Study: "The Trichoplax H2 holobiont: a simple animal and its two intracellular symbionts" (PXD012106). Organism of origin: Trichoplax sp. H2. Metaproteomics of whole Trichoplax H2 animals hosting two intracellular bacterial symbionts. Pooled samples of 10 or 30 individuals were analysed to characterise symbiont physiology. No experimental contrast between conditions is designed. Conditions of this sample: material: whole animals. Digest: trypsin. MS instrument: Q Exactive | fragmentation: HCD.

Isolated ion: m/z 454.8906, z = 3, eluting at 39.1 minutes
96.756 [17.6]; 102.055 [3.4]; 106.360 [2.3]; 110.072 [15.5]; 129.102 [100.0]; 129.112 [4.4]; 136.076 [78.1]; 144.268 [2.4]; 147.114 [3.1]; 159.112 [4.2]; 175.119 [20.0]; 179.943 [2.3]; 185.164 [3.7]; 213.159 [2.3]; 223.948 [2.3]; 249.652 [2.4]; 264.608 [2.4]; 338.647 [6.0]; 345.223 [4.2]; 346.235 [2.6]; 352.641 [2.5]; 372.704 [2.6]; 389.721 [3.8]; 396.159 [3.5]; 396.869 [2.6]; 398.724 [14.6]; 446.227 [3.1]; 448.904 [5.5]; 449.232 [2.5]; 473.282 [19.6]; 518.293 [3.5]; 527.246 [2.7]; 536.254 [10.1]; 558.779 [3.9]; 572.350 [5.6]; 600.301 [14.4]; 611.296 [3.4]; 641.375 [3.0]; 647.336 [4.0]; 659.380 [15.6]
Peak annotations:
110.07	Imm-H
129.11	Imm-R
136.08	Imm-Y
175.12	y1
345.22	y3
352.64	b5(2+)
389.72	y7-H2O(2+)
396.16	b6(2+)
398.72	y7(2+)
473.28	y4
527.25	y9-H2O(2+)
536.25	y9(2+)
572.35	y5
600.30	y10(2+)
641.38	y6-H2O
659.38	y6
Likeliest peptide: YKDC[+57.0215]HSVQVAR
Conf.: 99%
Modifications: carbamidomethylation on C4 | Chemical formula: C57H91N19O18S | Mass error: -0.8 ppm | Source protein: RRM domain-containing protein (TRIADDRAFT_17518, B3S3X3) | Residues: 52-62 | Measured neutral mass: 1361.650 Da